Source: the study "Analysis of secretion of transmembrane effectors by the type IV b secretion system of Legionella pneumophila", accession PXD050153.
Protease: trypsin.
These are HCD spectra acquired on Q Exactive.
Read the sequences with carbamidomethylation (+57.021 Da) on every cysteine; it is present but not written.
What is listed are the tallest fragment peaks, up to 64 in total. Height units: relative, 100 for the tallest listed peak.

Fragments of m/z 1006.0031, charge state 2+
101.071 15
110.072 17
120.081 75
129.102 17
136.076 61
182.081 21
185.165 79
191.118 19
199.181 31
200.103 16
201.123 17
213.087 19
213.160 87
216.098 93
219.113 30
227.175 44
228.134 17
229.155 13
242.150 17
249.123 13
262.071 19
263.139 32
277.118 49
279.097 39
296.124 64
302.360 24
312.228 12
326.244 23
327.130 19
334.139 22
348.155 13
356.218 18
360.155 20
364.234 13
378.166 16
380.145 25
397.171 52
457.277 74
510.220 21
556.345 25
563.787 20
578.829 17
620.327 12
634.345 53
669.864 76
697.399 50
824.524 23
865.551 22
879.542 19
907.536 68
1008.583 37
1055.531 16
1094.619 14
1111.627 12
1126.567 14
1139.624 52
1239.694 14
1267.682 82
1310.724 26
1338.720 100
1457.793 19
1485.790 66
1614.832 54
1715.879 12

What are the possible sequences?
VIVNDRPITMQAFETNY
Confidence: very strong

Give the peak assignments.
1338.720: b12 | 216.098: internal TN | 213.160: b2 | 1267.682: b11 | 185.165: a2 | 669.864: b12^2+ | 120.081: imm. F | 907.536: b8 | 1485.790: b13 | 296.124: y2 | 136.076: imm. Y | 1614.832: b14 | 634.345: b11^2+ | 1139.624: b10 | 397.171: y3 | 697.399: b6 | 277.118: internal FE | 279.097: y2-NH3 | 1008.583: b9 | 219.113: internal AF | 1310.724: a12 | 380.145: y3-NH3 | 182.081: y1 | 360.155: internal FET-H2O | 879.542: a8 | 191.118: internal AF-CO | 1457.793: a13 | 378.166: internal FET | 200.103: internal QA | 101.071: imm. Q | 1239.694: a11 | 249.123: internal FE-CO | 348.155: internal AFE | 312.228: b3 | 1111.627: a10 | 1715.879: b15

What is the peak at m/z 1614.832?
The peak at m/z 1614.832 is b14: the first 14 residues (VIVNDRPITMQAFE), charge 1+.